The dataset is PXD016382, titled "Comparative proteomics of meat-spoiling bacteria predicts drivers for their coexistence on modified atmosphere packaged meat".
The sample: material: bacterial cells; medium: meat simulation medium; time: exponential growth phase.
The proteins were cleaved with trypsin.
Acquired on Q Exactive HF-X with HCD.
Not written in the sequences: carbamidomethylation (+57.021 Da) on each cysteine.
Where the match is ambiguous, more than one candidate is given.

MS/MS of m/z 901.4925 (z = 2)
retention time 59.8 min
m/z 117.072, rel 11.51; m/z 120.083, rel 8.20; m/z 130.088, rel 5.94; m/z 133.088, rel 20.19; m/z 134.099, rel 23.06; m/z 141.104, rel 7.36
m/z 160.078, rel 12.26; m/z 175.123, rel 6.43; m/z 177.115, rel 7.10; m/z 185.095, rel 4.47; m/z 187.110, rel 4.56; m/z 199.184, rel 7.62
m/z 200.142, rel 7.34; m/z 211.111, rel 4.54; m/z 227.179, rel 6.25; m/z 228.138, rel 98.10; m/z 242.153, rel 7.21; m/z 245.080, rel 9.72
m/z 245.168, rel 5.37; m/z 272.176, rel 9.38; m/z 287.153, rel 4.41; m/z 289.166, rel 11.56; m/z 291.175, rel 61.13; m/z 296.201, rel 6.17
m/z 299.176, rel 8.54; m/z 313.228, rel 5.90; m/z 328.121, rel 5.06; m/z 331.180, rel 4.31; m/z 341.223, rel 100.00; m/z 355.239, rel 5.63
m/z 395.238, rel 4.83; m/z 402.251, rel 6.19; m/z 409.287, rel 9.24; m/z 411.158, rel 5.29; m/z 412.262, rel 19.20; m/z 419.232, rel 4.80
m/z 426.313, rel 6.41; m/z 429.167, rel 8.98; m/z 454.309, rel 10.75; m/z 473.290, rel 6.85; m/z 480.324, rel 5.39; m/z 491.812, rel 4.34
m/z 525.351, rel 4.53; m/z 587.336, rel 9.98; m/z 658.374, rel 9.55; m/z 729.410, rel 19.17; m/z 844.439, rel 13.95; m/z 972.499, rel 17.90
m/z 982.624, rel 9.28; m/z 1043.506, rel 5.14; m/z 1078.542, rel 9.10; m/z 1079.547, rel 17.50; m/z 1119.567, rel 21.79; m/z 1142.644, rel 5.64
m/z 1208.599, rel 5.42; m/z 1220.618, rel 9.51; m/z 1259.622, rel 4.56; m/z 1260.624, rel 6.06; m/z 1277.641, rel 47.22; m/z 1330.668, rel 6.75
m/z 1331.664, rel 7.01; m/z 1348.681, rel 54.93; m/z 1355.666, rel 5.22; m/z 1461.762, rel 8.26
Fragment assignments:
175.123 → y1 +R
289.166 → y2 +N
402.251 → y3 +I
473.290 → y4 +A
587.336 → y5 +N
658.374 → y6 +A
729.410 → y7 +A
844.439 → y8 +D
972.499 → y9 +Q
1119.567 → y10 +F
1220.618 → y11 +T
1277.641 → y12 +G
1348.681 → y13 +A
1461.762 → y14 +I
228.138 → b2 +LN
341.223 → b3 +L
454.309 → b4 +I
525.351 → b5 +A
1259.622 → y12-H2O
1260.624 → y12-NH3
1330.668 → y13-H2O
1331.664 → y13-NH3
211.111 → b2-NH3
200.142 → a2
313.228 → a3
426.313 → a4
199.184 → internal LI-CO
227.179 → internal LI
242.153 → internal IAG
299.176 → internal NAI
355.239 → internal LIAG
412.262 → internal NLIA
120.083 → immonium F
Potential peptides:
* LNLIAGTFQDAANAINR 99%
Calculated mass: 1800.9482 Da
Bond coverage: 15 of 16
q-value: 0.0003
Protein: Ferredoxin--NADP reductase (BTBSAS_10012, A0A1D2KSF8)
Taxon: Brochothrix thermosphacta
Neutral mass: 1800.970 Da
Order not shown by the fragments: L1-N2